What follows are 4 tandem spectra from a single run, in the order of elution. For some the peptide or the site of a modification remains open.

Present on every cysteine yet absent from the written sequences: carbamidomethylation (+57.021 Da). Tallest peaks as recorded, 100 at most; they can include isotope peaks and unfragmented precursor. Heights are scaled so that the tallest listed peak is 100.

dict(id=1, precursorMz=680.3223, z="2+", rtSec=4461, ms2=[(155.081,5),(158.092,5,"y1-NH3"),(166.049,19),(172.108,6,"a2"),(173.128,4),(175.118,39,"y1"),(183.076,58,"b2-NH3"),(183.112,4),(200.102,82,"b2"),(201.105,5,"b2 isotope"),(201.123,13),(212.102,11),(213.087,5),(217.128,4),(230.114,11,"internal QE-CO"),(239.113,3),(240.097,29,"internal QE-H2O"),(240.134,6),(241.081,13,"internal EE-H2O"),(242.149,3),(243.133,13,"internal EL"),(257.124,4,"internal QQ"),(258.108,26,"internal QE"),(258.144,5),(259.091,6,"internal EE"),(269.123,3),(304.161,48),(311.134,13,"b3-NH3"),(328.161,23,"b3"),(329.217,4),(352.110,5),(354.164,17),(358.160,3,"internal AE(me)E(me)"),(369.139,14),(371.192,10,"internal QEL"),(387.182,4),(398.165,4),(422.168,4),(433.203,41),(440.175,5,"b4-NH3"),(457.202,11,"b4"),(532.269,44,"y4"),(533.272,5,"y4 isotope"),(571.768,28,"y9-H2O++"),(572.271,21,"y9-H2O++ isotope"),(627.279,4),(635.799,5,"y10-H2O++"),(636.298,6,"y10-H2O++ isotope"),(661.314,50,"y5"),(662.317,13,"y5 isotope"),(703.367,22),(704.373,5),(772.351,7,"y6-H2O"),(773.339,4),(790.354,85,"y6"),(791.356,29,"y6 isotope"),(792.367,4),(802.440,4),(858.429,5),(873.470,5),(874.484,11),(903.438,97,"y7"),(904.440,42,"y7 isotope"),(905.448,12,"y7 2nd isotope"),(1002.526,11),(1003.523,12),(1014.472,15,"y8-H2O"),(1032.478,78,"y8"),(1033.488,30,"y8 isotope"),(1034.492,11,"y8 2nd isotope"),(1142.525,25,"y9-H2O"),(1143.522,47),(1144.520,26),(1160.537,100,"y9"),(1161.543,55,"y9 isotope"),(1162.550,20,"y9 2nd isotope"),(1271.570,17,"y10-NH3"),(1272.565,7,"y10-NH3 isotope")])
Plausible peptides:
1. AQQELEEAE(me)E(me)R 0.55
2. AQQELEE(me)AE(me)ER 0.10
The peaks do not settle the modification site.

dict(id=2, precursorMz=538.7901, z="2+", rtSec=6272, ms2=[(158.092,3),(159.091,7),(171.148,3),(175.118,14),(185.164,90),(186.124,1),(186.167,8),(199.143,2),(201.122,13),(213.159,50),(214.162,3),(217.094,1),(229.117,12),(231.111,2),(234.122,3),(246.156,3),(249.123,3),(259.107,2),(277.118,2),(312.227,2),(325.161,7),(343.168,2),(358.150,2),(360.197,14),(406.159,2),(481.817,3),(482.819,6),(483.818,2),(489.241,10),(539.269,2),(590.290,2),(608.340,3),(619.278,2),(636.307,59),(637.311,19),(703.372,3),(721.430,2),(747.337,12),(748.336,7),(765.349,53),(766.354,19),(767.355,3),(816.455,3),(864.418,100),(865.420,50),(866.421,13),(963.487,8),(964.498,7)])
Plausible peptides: not identified

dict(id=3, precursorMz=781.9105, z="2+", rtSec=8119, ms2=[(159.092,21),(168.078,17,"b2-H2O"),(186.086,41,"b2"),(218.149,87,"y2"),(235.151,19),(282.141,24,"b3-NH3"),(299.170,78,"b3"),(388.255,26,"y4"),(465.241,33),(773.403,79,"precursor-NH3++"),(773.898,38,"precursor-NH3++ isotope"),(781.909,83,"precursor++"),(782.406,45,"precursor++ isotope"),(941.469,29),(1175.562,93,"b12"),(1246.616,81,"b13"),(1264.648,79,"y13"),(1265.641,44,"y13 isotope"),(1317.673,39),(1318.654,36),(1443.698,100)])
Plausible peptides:
1. QGLPNLAGSSIDAVAK with a sodium ion in place of a proton (+21.982 Da); the site is not settled 0.40

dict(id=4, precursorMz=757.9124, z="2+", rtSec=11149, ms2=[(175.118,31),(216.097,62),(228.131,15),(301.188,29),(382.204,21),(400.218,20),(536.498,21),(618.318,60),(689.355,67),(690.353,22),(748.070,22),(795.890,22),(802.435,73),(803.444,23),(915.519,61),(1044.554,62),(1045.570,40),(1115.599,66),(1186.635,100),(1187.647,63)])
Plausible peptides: unassigned

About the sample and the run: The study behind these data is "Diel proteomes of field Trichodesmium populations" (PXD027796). Recorded for this sample: organism: Trichodesmium; material: colonies of mixed morphology; setting: open ocean surface, subtropical Atlantic; extract: SDS protein extract, tryptic digest. Cleavage enzyme: trypsin. The measurements were made on Q Exactive HF.